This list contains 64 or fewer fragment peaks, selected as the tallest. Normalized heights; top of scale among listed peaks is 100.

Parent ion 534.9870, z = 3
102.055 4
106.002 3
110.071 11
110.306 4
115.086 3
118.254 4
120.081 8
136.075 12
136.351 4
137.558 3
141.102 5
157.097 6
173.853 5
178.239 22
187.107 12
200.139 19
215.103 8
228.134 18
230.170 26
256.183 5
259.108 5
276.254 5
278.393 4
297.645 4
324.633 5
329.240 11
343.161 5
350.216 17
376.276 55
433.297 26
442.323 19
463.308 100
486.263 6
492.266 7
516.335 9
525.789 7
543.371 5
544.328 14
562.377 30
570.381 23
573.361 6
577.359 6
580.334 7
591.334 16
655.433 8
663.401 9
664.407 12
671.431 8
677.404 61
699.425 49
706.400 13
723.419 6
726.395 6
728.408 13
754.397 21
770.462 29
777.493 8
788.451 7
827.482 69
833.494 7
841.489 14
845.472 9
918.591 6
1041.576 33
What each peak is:
| m/z | ion |
|---|---|
| 102.055 | imm. E |
| 157.097 | GV internal |
| 187.107 | VS internal |
| 215.103 | VD internal |
| 228.134 | AGV internal |
| 230.170 | intact tag |
| 329.240 | b1 |
| 343.161 | AGVD internal |
| 376.276 | y1 |
| 442.323 | b2 |
| 463.308 | y2 |
| 562.377 | y3 |
| 570.381 | b3 |
| 671.431 | a4 |
| 677.404 | y4 |
| 699.425 | b4 |
| 770.462 | b5 |
| 827.482 | b6 |
| 833.494 | y6 |
| 1041.576 | b8 |
Best match: [TMT6plex]-VLQEAGVDVSK[TMT6plex] - very strong, 99%
Mods: a TMT 6/10/11-plex tag on the N-terminus and a TMT 6/10/11-plex tag on K11
Elemental formula: C65[13C]8H125N15[15N]2O22
Calculated mass: 1601.9394 Da
Explained intensity: 60%
Cleavages seen: 10 of 10
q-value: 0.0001
Protein: N-acetyltaurine hydrolase (PTER, A0ABI7YS32)
Taxon: Felis catus

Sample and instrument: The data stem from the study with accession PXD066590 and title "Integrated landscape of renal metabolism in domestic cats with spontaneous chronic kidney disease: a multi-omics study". Sample from Felis catus. Conditions of this sample: material: kidney medulla. For digestion, trypsin was used. Which instrument? Orbitrap Fusion Lumos.